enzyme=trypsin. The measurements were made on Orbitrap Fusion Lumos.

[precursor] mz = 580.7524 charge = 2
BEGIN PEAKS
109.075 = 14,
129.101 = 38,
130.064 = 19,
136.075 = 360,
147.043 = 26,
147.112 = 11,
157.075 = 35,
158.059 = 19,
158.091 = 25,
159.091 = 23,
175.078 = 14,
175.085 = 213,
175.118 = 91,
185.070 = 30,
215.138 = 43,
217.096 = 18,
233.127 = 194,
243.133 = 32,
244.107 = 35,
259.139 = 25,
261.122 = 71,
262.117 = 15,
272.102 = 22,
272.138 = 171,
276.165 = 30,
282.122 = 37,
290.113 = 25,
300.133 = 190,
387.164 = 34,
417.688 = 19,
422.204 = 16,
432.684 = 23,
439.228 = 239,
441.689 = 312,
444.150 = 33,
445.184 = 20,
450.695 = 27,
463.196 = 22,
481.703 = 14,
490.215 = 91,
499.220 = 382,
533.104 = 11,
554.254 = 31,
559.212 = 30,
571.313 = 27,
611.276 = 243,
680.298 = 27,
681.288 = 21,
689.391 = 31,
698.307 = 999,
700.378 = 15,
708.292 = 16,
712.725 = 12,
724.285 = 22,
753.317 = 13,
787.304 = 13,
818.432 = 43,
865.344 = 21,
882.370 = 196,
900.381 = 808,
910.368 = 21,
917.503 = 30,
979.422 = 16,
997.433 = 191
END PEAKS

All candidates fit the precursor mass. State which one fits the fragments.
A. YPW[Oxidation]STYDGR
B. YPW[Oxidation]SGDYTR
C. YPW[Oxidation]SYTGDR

Answer: B
Matched b and y fragment ions: 9 for A, 12 for B and 9 for C.

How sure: 0.90
Peak identities: [(136.075, "imm(Y)"), (158.091, "y1-NH3+"), (159.091, "imm(W)"), (175.118, "y1+"), (233.127, "a2+"), (259.139, "y2-NH3+"), (261.122, "b2+"), (262.117, "int(W[Oxidation]S-CO)"), (272.102, "int(W[Oxidation]S-H2O)"), (272.138, "int(PW[Oxidation]-CO)"), (276.165, "y2+"), (290.113, "int(W[Oxidation]S)"), (300.133, "int(PW[Oxidation])"), (387.164, "int(PW[Oxidation]S)"), (422.204, "y3-NH3+"), (439.228, "y3+"), (441.689, "y7-H2O++"), (445.184, "b3-H2O+"), (450.695, "y7++"), (463.196, "b3+"), (490.215, "y8-H2O++"), (499.220, "y8++"), (554.254, "y4+"), (559.212, "int(PW[Oxidation]SGD)"), (611.276, "y5+"), (680.298, "y6-H2O+"), (698.307, "y6+"), (882.370, "y7-H2O+"), (900.381, "y7+"), (979.422, "y8-H2O+"), (997.433, "y8+")]